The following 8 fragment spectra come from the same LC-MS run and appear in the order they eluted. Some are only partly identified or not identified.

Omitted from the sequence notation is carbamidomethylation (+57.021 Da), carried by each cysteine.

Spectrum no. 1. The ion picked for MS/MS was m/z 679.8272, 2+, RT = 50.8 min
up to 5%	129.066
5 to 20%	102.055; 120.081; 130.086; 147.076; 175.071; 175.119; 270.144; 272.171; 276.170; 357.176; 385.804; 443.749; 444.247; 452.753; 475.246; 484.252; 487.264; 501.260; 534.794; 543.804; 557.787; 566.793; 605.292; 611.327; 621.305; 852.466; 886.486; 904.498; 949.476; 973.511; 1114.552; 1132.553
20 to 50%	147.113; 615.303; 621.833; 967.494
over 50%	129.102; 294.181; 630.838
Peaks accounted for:
| m/z | ion |
|---|---|
| 147.113 | y1 |
| 294.181 | y2 |
| 904.498 | y8 |
| 452.753 | y8++ |
| 175.071 | b2 |
| 129.102 | y1-H2O |
| 130.086 | y1-NH3 |
| 276.170 | y2-H2O |
| 886.486 | y8-H2O |
| 443.749 | y8-H2O++ |
| 487.264 | y9-H3PO4++ |
| 543.804 | y10-H3PO4++ |
| 270.144 | b3-H2O |
| 357.176 | b4-H3PO4 |
| 852.466 | b9-H3PO4 |
| 967.494 | b10-H3PO4 |
| 484.252 | b10-H3PO4++ |
| 557.787 | b11-H3PO4++ |
| 147.076 | a2 |
| 630.838 | precursor-H3PO4++ |
| 611.327 | int PGRGKD |
| 120.081 | Imm-F |
First choice: SSLS[Phospho]PGRGKDFK
Posterior probability: 0.99
Modified residues: phosphorylation on S4; Monoisotopic mass: 1357.6391 Da; Precursor error: +0.5 ppm; Protein: Probable ATP-dependent RNA helicase DDX23 (DDX23, Q9BUQ8)

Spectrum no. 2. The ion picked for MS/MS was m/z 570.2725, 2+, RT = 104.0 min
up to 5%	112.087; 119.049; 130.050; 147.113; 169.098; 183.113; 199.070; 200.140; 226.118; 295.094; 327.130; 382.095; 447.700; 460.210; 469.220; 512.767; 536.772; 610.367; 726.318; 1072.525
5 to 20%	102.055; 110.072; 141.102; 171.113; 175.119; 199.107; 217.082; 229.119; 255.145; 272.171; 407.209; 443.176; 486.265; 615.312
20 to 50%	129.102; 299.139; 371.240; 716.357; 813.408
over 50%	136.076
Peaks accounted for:
| m/z | ion |
|---|---|
| 175.119 | y1 |
| 272.171 | y2 |
| 371.240 | y3 |
| 486.265 | y4 |
| 615.312 | y5 |
| 716.357 | y6 |
| 813.408 | y7 |
| 407.209 | y7++ |
| 327.130 | b2 |
| 255.145 | y2-NH3 |
| 299.139 | a2 |
| 171.113 | int PT-CO |
| 199.107 | int PT |
| 443.176 | int PTED |
| 102.055 | Imm-E |
| 112.087 | Imm-R-NH3 |
| 136.076 | Imm-Y |
First choice: YYPTEDVPR
Posterior probability: 0.99
Modified residues: none; Monoisotopic mass: 1138.5295 Da; Precursor error: +0.8 ppm; Protein: Large ribosomal subunit protein eL6 (RPL6, Q02878)

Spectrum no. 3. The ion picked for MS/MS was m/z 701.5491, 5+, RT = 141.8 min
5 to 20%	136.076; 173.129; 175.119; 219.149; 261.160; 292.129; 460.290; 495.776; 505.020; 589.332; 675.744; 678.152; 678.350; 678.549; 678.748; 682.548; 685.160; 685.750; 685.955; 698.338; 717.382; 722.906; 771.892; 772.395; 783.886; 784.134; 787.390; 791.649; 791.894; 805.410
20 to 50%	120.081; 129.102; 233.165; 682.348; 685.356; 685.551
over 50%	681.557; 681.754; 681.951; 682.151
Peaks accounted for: -
First choice: no peptide assigned

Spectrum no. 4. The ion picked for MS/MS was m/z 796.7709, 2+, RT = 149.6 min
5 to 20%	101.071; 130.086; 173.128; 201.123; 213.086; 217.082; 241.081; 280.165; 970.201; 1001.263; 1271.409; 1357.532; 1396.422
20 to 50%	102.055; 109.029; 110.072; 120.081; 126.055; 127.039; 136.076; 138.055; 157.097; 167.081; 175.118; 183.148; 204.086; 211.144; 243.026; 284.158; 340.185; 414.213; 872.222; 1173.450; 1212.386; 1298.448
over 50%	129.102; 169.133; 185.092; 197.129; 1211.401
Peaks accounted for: -
First choice: no peptide assigned

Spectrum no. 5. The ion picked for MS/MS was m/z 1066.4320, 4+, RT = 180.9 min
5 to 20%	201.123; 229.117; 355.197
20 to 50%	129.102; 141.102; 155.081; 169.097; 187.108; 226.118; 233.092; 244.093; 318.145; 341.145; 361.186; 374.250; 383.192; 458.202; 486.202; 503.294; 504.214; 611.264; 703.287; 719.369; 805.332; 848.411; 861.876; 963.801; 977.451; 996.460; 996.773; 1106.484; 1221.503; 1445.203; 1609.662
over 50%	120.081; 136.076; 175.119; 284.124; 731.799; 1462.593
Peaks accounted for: -
First choice: not identified

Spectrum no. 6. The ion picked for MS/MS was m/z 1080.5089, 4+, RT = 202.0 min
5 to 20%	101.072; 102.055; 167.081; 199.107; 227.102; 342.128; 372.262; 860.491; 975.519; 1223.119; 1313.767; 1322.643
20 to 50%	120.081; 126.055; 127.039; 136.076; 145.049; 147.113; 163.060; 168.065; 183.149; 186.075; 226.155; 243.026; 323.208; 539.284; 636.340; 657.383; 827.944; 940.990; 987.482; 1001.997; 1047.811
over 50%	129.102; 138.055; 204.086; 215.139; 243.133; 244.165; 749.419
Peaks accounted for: -
First choice: unknown

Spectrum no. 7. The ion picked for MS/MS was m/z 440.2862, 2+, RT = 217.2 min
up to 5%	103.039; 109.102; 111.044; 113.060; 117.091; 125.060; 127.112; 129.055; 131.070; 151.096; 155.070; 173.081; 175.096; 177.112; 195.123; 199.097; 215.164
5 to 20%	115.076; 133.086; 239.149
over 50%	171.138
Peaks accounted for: -
First choice: unidentified

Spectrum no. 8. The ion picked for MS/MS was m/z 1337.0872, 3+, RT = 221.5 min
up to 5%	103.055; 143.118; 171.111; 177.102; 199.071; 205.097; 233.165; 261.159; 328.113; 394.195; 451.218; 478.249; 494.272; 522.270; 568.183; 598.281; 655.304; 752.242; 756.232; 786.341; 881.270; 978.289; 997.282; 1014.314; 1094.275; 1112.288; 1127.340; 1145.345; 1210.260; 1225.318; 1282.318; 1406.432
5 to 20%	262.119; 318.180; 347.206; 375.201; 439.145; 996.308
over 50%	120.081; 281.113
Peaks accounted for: -
First choice: unknown

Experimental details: Species of origin: Homo sapiens. Conditions of this sample: health: multiple myeloma; strain: AMO-1; extract: phosphopeptide enrichment (Fe3+-IMAC). Proteolysis was carried out with trypsin. MS/MS on Q Exactive Plus, fragmentation by HCD.